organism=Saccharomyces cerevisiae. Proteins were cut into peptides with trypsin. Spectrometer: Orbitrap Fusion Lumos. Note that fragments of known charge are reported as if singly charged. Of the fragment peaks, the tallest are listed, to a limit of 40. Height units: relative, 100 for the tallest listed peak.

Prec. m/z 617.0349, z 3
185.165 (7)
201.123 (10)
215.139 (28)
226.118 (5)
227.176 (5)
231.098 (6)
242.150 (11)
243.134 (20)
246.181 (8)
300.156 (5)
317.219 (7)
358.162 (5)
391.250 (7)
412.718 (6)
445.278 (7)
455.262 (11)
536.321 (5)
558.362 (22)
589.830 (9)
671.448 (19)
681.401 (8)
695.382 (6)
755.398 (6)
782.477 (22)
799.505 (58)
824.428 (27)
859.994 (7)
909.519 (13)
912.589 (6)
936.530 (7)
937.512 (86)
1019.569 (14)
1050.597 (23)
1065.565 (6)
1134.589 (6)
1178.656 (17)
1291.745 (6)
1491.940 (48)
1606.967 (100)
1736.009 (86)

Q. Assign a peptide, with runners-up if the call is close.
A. IEDVRPNLIQIIQAVK, confident

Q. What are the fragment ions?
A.
* 215.139 = a2
* 227.176 = internal LI
* 242.150 = internal IQ
* 243.134 = b2
* 246.181 = y2
* 317.219 = y3
* 358.162 = b3
* 412.718 = b7^2+
* 445.278 = y4
* 558.362 = y5
* 589.830 = b10^2+
* 671.448 = y6
* 782.477 = y7-17
* 799.505 = y7
* 824.428 = b7
* 859.994 = y15-17^2+
* 909.519 = a8
* 912.589 = y8
* 937.512 = b8
* 1050.597 = b9
* 1178.656 = b10
* 1291.745 = b11
* 1491.940 = y13
* 1606.967 = y14
* 1736.009 = y15